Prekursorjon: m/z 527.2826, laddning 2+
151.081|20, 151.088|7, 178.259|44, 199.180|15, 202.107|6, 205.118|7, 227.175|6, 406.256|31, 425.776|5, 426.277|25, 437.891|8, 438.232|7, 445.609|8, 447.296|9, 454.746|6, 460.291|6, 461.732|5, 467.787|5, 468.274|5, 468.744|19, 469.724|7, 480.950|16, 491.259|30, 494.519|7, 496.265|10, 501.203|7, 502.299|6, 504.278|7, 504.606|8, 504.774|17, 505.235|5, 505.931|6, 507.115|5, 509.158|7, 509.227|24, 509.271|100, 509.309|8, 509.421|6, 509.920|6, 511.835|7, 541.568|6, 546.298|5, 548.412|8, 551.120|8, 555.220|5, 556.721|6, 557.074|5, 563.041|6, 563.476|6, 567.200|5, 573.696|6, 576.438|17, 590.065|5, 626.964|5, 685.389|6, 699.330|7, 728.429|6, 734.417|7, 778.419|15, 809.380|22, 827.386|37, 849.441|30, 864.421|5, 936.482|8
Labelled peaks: y(2) = 205.118, y(6) = 699.330, y(7) = 827.386, b(2) = 227.175, b(6) = 734.417, b(7) = 849.441, b(8) = 936.482, b(8)(2+) = 468.744, y(7)-18 = 809.380, y(8)-18(2+) = 461.732, a(2) = 199.180
Matches:
* LLQEHLDSV (firm)
Mods: none
Molecular formula: C46H76N12O16
Calculated monoisotopic mass: 1052.5502 Da
Precursor mass error: +0.4 ppm
Bond coverage: 5 of 8
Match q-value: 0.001
Source protein: Serine/threonine-protein kinase 32A (STK32A, Q8WU08)
Protein positions: 347-355
Species: Homo sapiens
Stretches of unproven order: E4-L6

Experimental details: The sample originates from Homo sapiens. Data were acquired on peptides that had not been treated with a protease. Instrument used: Orbitrap Fusion Lumos. Fragmentation used: CID.